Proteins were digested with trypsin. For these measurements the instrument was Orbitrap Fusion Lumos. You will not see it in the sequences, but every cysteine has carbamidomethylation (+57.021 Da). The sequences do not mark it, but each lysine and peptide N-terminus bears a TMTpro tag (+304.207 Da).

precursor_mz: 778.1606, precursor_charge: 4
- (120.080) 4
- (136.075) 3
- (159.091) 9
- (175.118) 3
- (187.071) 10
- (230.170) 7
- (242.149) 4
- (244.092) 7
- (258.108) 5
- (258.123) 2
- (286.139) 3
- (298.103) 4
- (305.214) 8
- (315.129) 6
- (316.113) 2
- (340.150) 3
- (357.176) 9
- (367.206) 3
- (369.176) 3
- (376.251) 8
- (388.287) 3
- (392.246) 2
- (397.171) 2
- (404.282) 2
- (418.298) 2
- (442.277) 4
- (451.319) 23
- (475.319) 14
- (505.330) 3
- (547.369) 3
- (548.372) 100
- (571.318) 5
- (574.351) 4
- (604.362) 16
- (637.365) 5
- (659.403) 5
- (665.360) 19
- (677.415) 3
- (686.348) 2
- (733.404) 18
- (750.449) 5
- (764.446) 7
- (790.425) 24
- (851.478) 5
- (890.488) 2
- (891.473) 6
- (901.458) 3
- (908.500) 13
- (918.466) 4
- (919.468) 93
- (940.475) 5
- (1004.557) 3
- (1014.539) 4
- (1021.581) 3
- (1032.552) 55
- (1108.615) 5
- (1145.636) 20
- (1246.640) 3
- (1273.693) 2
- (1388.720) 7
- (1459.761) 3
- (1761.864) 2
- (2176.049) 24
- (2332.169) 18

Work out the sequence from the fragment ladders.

The precursor has m/z 778.1606 and charge 4+, which gives a neutral mass of 3108.613 Da.

The y series goes from the C-terminus, and its starting value is water plus a proton (19.018):
y1 451.319: +432.301 = K(+304.21)
y2 548.372: +97.053 = P
y3 677.415: +129.043 = E
y4 764.446: +87.031 = S
y5 851.478: +87.032 = S
y6 908.500: +57.022 = G
y7 1021.581: +113.081 = L/I
y8 1108.615: +87.034 = S
Subtracting the last y ion from MH+: 2001.01 = a gap, left open

b series, N-terminal end first, starting from the mass of a proton (1.007):
b1 376.251: +375.244 = A with the terminal +304.21
b2 475.319: +99.068 = V
b3 604.362: +129.043 = E
b4 733.404: +129.042 = E
b5 790.425: +57.021 = G
b6 919.468: +129.043 = E
b7 1032.552: +113.084 = L/I
b8 1145.636: +113.084 = L/I
b9 1273.693: +128.057 = Q
b10 1388.720: +115.027 = D
b11 1459.761: +71.041 = A

b 1459.761 plus y 1108.615 differs from the neutral mass plus two protons by 542.25 = a gap, left open

So far the sequence reads AVEEGELLQDA<542.25>SLGSSEPK, with masses in place of the unread parts. Mass does not tell L from I, so L stands for either.

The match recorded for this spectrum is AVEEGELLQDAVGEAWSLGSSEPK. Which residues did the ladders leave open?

Gap 542.25 -> VGEAW (542.249)
Total: 3108.611 Da calculated, 3108.613 Da from the precursor.

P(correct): 99%
Peak assignments: 451.32: y1+ +K; 548.37: y2+ +P; 677.42: y3+ +E; 764.45: y4+ +S; 851.48: y5+ +S; 908.50: y6+ +G; 1021.58: y7+ +L; 1108.62: y8+ +S; 376.25: b1+ +A; 475.32: b2+ +V; 604.36: b3+ +E; 733.40: b4+ +E; 790.43: b5+ +G; 919.47: b6+ +E; 1032.55: b7+ +L; 1145.64: b8+ +L; 1273.69: b9+ +Q; 1388.72: b10+ +D; 1459.76: b11+ +A; 659.40: y3-H2O+; 890.49: y6-H2O+; 891.47: y6-NH3+; 1004.56: y7-NH3+; 901.46: b6-H2O+; 1014.54: b7-H2O+; 187.07: internal EG; 242.15: internal LQ; 244.09: internal QD; 258.11: internal GEA; 258.12: internal AW; 286.14: internal DAV; 298.10: internal EEG-H2O; 315.13: internal QDA; 316.11: internal EEG; 357.18: internal LQD; 159.09: immonium W; 305.21: whole tag